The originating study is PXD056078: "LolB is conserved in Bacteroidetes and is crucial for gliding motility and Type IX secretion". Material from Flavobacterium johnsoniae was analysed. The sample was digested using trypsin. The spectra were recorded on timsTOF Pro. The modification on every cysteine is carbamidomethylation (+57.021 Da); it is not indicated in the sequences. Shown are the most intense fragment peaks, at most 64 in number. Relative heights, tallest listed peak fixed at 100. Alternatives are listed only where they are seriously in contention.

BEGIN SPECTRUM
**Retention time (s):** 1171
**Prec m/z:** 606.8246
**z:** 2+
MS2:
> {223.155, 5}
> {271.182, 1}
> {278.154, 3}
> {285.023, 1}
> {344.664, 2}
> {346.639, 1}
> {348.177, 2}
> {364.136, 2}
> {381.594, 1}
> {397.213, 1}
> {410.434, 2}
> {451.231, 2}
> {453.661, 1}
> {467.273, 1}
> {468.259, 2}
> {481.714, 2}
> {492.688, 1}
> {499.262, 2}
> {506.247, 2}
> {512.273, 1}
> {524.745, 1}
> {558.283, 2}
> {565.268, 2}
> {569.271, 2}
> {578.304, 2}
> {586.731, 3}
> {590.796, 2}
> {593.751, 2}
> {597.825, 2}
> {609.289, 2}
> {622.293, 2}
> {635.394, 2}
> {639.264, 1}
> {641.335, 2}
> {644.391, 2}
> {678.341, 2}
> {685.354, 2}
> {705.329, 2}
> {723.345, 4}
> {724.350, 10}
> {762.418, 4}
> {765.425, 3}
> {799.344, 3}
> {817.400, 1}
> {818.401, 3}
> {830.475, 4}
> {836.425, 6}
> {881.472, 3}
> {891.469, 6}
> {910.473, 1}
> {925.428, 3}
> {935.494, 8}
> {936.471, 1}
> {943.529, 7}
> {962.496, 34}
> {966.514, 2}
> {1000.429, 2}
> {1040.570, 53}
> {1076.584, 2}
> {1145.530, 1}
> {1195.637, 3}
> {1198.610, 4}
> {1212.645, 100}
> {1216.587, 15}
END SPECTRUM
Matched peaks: {"a2": 223.16, "y2": 278.15, "b4": 451.23, "b5": 565.27, "p-H2O²⁺": 597.83, "b6": 622.29, "b7-H2O": 705.33, "b7": 723.35, "y7": 762.42, "b8": 836.43, "y8": 891.47, "b9": 935.49, "y9": 962.50, "p": 1212.65}
Potential peptides:
- HIAENGTIVMK - very strong
Formula: C52H89N15O16S
Calculated mass: 1211.6332 Da
Matched intensity: 50%
Bond coverage: 8 of 10
Source protein: Polyphosphate:nucleotide phosphotransferase, PPK2 family (SAMN05444388_102612, A0A1M5JMJ7)
Protein's organism: Flavobacterium johnsoniae
Observed mass: 1211.635 Da
Order not shown by the fragments: H1-I2, M10-K11